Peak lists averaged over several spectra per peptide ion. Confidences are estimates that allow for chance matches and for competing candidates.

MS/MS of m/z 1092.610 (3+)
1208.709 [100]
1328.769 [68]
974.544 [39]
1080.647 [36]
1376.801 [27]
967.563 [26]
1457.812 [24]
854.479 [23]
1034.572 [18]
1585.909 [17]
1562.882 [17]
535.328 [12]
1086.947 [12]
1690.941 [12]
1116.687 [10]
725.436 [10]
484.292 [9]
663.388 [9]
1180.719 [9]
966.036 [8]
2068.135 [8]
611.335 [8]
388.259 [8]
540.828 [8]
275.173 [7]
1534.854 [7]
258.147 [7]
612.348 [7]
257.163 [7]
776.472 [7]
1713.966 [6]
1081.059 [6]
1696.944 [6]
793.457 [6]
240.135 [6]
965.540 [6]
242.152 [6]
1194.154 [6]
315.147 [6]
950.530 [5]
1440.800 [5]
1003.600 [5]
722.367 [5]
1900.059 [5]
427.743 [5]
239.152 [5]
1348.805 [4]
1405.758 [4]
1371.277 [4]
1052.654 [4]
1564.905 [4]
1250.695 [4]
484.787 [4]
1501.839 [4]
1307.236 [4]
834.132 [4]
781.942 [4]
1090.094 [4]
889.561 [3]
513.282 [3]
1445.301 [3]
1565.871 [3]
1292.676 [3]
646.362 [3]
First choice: RLNEVIELLQPAWQKEPDLNLLQFLQK
Posterior probability: 99%
Competing matches: none close
Formula: C151H243N39O42; Theoretical neutral mass: 3274.8078 Da; Protein match: Protein YihD (yihD, P0ADP9); Protein positions: 5-31; Order not fixed by the main ion series: R1-E4, P11-A12, P17-D18, Q26-K27
Ion assignments:
1208.71 b10
1328.77 y11
974.54 b16^2
1080.65 b9
1376.80 b12
967.56 b8
1457.81 y12
854.48 b7
1034.57 y17^2
1585.91 y13
1562.88 b13
535.33 y4
1086.95 precursor-NH3^3
1690.94 b14
1116.69 y9
725.44 b6
663.39 y5
1180.72 a10
966.04 b16-NH3^2
2068.14 y17
611.34 int. PAWQK
388.26 y3
540.83 b9^2
275.17 y2
258.15 y2-NH3
612.35 b5
257.16 y2-H2O
776.47 y6
1713.97 y14
1696.94 y14-NH3
793.46 y13^2
965.54 b16-H2O^2
242.15 int. LQ
1194.15 b20^2
315.15 int. WQ
950.53 y15^2
1003.60 y8
1900.06 y15
427.74 b7^2
1348.81 a12
1052.65 a9
1250.70 b21^2
1307.24 b22^2
781.94 b13^2
1090.09 y18-NH3^2
889.56 y7
513.28 b4
646.36 y5-NH3

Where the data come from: Source organism: Escherichia coli. Fragmentation by HCD.